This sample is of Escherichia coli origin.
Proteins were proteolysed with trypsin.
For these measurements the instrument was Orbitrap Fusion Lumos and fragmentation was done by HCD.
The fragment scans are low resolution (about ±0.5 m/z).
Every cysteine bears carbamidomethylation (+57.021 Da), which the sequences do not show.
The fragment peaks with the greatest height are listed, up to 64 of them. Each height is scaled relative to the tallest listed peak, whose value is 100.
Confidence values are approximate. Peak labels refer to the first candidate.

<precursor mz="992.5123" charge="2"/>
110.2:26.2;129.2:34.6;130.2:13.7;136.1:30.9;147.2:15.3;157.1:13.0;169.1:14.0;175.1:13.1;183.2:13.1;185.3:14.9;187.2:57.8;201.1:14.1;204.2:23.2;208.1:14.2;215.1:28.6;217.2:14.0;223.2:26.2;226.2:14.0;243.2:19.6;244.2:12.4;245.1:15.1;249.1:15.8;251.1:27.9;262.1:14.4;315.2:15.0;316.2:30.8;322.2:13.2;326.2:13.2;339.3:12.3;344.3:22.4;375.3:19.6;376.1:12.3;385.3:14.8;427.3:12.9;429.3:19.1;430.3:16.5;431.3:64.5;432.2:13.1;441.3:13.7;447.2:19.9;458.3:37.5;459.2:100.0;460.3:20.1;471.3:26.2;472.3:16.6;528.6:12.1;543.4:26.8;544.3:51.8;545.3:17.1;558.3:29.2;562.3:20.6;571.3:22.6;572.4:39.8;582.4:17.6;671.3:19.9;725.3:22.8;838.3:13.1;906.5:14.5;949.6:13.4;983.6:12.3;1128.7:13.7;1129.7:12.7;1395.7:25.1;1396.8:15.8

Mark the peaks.
- H immonium, 110.2
- y1-H2O, 129.2
- Y immonium, 136.1
- y1, 147.2
- y2-NH3, 187.2
- y2, 204.2
- b2-H2O, 208.1
- b2, 226.2
- y3-H2O, 315.2
- y3-NH3, 316.2
- b3-NH3, 322.2
- b3, 339.3
- y4-H2O, 429.3
- y4, 447.2
- b4-H2O, 458.3
- b4-NH3, 459.2
- b4-NH3 iso1, 460.3
- y5-H2O, 544.3
- y5, 562.3
- b5-H2O, 571.3
- b5-NH3, 572.4
- y6, 725.3
- y7, 838.3
- precursor-H2O(2+), 983.6
- b10-H2O, 1128.7
- y12, 1395.7
- y12 iso1, 1396.8

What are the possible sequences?
QPLHIPFAIELYDNEGK
Confidence in the match: 0.99